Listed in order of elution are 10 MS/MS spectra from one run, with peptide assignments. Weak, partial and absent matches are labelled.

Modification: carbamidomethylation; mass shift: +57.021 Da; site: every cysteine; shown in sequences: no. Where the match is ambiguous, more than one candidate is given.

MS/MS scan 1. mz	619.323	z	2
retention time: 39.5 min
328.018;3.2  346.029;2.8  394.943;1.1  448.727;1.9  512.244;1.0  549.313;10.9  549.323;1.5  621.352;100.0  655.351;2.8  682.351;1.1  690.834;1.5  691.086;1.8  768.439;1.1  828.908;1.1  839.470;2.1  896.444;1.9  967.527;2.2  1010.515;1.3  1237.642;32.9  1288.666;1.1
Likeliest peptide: AGVYQELDKSK
Conf.: 60%
Peak identities: y8 at 1010.52 | precursor at 1237.64

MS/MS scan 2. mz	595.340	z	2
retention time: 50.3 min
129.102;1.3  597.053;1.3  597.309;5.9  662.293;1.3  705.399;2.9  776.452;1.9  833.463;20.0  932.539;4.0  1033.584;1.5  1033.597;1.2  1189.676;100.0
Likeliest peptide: GVTVGAMTGLRK
Conf.: 90%
Monoisotopic mass: 1188.6649 Da | Matched intensity: 93%
Peak identities: y6 at 705.40 | y7 at 776.45 | y8 at 833.46 | y9 at 932.54 | y10 at 1033.58 | a2 at 129.10 | precursor at 1189.68

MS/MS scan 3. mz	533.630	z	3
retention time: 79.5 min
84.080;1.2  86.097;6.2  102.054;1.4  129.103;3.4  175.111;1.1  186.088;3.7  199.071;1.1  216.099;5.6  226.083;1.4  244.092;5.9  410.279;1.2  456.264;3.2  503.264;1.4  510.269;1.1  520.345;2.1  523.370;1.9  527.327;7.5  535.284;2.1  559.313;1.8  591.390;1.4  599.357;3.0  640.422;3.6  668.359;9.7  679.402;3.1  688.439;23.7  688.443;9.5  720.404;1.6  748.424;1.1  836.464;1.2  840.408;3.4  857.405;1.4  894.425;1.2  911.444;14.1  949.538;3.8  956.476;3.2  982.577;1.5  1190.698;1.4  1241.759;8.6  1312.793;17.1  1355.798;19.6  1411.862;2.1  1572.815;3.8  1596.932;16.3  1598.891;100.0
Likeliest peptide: NEPLKEEAPALKLF
Conf.: 90%
Monoisotopic mass: 1597.8716 Da | Matched intensity: 31%
Peak identities: y4 at 520.35 | y5 at 591.39 | y6 at 688.44 | y12 at 1355.80 | b2 at 244.09 | b7 at 840.41 | b8 at 911.44 | b2-H2O at 226.08 | b8-NH3 at 894.43 | a2 at 216.10 | int PLKEEA at 668.36 | imm. K-NH3 at 84.08 | imm. L/I at 86.10 | imm. E at 102.05

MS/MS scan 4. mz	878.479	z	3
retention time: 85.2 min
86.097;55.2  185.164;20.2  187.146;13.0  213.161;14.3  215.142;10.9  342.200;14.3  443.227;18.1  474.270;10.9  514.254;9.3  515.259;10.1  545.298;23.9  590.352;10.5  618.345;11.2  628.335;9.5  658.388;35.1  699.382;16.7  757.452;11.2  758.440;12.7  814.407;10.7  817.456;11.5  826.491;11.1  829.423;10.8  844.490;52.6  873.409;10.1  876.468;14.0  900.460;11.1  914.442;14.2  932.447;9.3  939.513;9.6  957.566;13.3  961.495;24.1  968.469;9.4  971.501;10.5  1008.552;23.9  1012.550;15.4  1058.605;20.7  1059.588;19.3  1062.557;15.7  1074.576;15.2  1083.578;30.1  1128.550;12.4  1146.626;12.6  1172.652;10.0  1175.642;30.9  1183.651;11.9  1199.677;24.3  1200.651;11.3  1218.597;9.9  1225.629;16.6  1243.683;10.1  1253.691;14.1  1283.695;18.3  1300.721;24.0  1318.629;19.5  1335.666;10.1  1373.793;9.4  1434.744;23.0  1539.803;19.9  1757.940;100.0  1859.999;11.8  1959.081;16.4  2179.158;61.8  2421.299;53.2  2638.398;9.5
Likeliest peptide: IVEIYGPESSGKTTLTLSVIAQAQK
Conf.: 99%
Monoisotopic mass: 2632.4323 Da | Matched intensity: 41%
Peak identities: y4 at 474.27 | y5 at 545.30 | y6 at 658.39 | y7 at 757.45 | y8 at 844.49 | y9 at 957.57 | y10 at 1058.61 | y13 at 1373.79 | y19 at 1959.08 | y20++ at 1008.55 | y21 at 2179.16 | y22++ at 1146.63 | y23 at 2421.30 | b2 at 213.16 | b3 at 342.20 | b5 at 618.35 | y8-H2O at 826.49 | b18-NH3 at 1860.00 | a2 at 185.16 | a5 at 590.35 | imm. L/I at 86.10
Likely also present: NDELTVAEIAALNPER/2 at m/z 877.95, with y4 at 515.26 | y6 at 699.38 | y10 at 1083.58 | y12 at 1283.70

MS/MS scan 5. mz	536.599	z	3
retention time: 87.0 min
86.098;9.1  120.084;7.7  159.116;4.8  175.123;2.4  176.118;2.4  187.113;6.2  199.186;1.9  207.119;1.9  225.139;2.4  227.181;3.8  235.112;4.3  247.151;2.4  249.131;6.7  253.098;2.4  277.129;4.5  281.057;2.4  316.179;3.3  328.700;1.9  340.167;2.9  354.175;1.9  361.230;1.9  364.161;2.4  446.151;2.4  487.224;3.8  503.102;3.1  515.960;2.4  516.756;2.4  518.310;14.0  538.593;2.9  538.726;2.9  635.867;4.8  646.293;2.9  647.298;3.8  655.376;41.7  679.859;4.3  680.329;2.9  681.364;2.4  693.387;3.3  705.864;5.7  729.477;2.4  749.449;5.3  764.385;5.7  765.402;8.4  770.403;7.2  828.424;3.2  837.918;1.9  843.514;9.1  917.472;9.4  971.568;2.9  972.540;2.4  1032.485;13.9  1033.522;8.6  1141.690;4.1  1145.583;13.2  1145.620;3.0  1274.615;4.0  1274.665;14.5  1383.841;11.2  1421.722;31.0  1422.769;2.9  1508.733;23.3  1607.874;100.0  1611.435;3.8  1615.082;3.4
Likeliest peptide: VSFEIDFDHPVFR
Conf.: 99%
Monoisotopic mass: 1606.7780 Da | Matched intensity: 33%
Peak identities: y1 at 175.12 | y4 at 518.31 | y5 at 655.38 | y6 at 770.40 | y7 at 917.47 | y8 at 1032.49 | y8++ at 516.76 | y9 at 1145.58 | y10 at 1274.62 | y12 at 1508.73 | b2 at 187.11 | a2 at 159.12 | imm. L/I at 86.10 | imm. F at 120.08

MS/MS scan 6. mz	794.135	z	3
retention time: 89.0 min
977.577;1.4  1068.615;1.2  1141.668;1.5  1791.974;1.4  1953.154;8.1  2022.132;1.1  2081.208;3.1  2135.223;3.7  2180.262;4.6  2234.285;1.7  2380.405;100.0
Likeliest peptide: VTVQSLEVVRVDAERNLLLVK
Conf.: 90%
Monoisotopic mass: 2379.3849 Da | Matched intensity: 96%
Peak identities: y17 at 1953.15 | y18 at 2081.21 | y19 at 2180.26 | b18 at 2022.13 | b19 at 2135.22 | b20 at 2234.29 | precursor at 2380.41

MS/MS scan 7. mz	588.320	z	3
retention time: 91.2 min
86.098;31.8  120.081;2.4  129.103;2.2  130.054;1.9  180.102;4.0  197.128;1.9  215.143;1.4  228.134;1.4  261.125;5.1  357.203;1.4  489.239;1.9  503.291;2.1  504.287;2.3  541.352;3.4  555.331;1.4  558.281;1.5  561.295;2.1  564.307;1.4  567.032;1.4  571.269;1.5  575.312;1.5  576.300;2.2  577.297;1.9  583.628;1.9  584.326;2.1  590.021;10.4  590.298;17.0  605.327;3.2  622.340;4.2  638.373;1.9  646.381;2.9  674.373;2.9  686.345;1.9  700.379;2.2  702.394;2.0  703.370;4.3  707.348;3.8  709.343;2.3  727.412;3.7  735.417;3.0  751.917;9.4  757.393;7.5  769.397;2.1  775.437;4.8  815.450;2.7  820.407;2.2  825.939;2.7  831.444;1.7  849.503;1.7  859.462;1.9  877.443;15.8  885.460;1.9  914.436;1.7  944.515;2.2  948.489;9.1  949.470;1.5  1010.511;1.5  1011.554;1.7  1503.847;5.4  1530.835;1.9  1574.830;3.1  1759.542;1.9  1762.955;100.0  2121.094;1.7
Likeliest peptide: LM(+15.99)LLTNIAGLMDKEGK
Conf.: 90%
Monoisotopic mass: 1761.9369 Da | Matched intensity: 56%
Peak identities: y5 at 576.30 | y6 at 707.35 | y7 at 820.41 | y8 at 877.44 | y9 at 948.49 | y14++ at 751.92 | b2 at 261.13 | b6 at 702.39 | y1-H2O at 129.10 | y5-H2O at 558.28 | b2-CH4SO at 197.13 | precursor at 1762.96 | imm. L/I at 86.10

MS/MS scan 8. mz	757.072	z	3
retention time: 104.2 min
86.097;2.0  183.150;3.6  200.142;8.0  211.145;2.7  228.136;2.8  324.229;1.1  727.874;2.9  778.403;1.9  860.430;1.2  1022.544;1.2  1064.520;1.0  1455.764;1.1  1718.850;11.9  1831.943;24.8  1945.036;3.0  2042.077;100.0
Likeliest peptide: NIPILYTPYIYFPIDDRR
Conf.: 90%
Monoisotopic mass: 2268.1943 Da | Matched intensity: 98%
Peak identities: y11++ at 727.87 | y12++ at 778.40 | y13 at 1718.85 | y14 at 1831.94 | y15 at 1945.04 | y16 at 2042.08 | b2 at 228.14 | y8-NH3 at 1064.52 | a2 at 200.14 | int IP-CO at 183.15 | int IP at 211.15 | int IPI at 324.23 | imm. L/I at 86.10

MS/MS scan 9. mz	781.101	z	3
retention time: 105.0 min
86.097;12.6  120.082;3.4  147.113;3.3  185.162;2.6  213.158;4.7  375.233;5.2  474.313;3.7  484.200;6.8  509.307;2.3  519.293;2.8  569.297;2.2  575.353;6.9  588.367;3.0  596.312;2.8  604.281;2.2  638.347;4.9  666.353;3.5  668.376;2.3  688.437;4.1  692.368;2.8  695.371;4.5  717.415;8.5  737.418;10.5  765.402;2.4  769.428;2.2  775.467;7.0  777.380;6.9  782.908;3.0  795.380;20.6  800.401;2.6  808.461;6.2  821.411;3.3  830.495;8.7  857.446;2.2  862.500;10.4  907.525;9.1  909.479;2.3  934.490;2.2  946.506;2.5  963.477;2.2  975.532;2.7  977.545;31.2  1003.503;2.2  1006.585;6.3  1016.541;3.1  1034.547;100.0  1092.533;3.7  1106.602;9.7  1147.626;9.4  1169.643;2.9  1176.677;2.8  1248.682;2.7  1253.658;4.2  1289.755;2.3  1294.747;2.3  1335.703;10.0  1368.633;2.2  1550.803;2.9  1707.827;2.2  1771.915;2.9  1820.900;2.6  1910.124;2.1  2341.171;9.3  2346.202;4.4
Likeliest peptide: VLADPAAVAVVSTLGDSSITVSLR
Conf.: 99%
Monoisotopic mass: 2340.2900 Da | Matched intensity: 61%
Peak identities: y3 at 375.23 | y4 at 474.31 | y5 at 575.35 | y6 at 688.44 | y7 at 775.47 | y8 at 862.50 | y9 at 977.55 | y10 at 1034.55 | y11 at 1147.63 | y12 at 1248.68 | y13 at 1335.70 | b2 at 213.16 | b7 at 638.35 | b8 at 737.42 | b9 at 808.46 | b10 at 907.53 | b11 at 1006.59 | y10-H2O at 1016.54 | b13-H2O at 1176.68 | b14-H2O at 1289.76 | a2 at 185.16 | int PAAVAV at 509.31 | imm. L/I at 86.10

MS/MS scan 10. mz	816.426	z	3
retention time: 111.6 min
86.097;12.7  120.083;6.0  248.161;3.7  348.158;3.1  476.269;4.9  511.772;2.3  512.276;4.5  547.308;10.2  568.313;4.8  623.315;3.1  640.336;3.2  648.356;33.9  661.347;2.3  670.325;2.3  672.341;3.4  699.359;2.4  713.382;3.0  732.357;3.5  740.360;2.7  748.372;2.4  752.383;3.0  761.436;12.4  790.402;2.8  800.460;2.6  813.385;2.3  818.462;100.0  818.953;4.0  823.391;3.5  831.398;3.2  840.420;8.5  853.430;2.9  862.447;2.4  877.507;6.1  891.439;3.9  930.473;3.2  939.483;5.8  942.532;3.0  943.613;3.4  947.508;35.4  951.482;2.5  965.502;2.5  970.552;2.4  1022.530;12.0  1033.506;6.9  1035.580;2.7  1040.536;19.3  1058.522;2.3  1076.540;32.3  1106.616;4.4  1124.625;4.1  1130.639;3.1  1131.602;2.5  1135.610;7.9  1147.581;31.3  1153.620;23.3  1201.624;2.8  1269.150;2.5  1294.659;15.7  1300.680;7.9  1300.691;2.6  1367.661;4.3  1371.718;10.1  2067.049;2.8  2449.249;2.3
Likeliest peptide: AVGGNLQAEVTLFAEESLTADLAK
Conf.: 90%
Monoisotopic mass: 2446.2591 Da | Matched intensity: 65%
Peak identities: y8 at 818.46 | y9 at 947.51 | y10 at 1076.54 | y11 at 1147.58 | y12 at 1294.66 | b6 at 512.28 | b7 at 640.34 | b9 at 840.42 | b10 at 939.48 | b11 at 1040.54 | b12 at 1153.62 | b13 at 1300.69 | b14 at 1371.72 | y8-H2O at 800.46 | y9-NH3 at 930.47 | y10-H2O at 1058.52 | b7-NH3 at 623.32 | b9-NH3 at 823.39 | b11-H2O at 1022.53 | b12-H2O at 1135.61 | int FAE at 348.16 | imm. L/I at 86.10 | imm. F at 120.08

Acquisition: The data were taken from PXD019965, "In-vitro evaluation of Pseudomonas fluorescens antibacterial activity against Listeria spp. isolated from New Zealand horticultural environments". Species: Pseudomonas fluorescens. Pseudomonas fluorescens isolates from an apple packhouse that inhibit Listeria on solid media were profiled by whole-cell lysate proteomics to compare secretion system proteins, especially the type VI secretion system, among strains. Four strains were analysed. Sample conditions: material: cells; medium: BHI broth; time: 24 h growth; extract: whole-cell lysate, tryptic digest. The proteins had been digested by trypsin. The experiment used TripleTOF 6600 as its mass spectrometer.